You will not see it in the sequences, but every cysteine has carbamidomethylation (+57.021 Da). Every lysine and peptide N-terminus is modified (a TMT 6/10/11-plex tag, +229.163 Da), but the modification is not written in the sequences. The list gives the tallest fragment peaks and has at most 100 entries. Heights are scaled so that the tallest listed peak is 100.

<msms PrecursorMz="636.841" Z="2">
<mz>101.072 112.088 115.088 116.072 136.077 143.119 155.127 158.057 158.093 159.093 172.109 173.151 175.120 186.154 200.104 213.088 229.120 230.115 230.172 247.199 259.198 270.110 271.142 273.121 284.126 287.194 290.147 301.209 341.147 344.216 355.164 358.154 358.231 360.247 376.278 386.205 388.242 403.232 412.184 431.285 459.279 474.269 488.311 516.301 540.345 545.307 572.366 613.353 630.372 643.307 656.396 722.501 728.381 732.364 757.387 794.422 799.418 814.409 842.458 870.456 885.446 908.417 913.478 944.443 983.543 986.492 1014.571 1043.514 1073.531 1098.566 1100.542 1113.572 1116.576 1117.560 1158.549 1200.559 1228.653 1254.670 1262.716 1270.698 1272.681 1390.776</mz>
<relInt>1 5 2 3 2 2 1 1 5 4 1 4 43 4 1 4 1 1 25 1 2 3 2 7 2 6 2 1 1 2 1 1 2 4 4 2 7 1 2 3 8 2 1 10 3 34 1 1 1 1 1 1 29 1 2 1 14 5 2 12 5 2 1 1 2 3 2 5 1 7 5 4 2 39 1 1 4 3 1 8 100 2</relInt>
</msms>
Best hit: GTAGPDAAIDR - almost certain, 99%
Mods: only the fixed ones
Elemental formula: C50[13C]4H90N15[15N]O19
Calculated mass: 1271.6673 Da
Intensity explained: 73%
Cleavages seen: 10 of 10
Protein match: ATP-dependent Clp protease ATP-binding subunit (clpC2, Q0K1F3)
Position in protein: 154-164
Measured neutral mass: 1271.667 Da
Peaks accounted for: y_1 175.120 | y_2 290.147 | y_3 403.232 | y_4 474.269 | y_5 545.307 | y_7 757.387 | y_8 814.409 | y_9 885.446 | y_10 986.492 | b_1 287.194 | b_2 388.242 | b_3 459.279 | b_4 516.301 | b_5 613.353 | b_6 728.381 | b_7 799.418 | b_8 870.456 | b_9 983.543 | b_10 1098.566 | y_1-NH3 158.093 | y_2-NH3 273.121 | y_3-NH3 386.205 | y_6-NH3 643.307 | a_1 259.198 | a_2 360.247 | a_3 431.285 | a_8 842.458 | p 1272.681 | int. PD 213.088 | int. ID 229.120 | int. TAG 230.115 | int. GPD 270.110 | int. PDA 284.126 | int. AGPD 341.147 | int. PDAA 355.164 | immonium R-NH3 112.088 | tag ion 230.172

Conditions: The sample was sourced from Cupriavidus necator H16. Sample conditions: strain: H16; material: cells. Proteolysis was carried out with trypsin. The peptides were measured on Q Exactive. Fragment m/z values are singly charged equivalents where a charge could be assigned, and as recorded otherwise.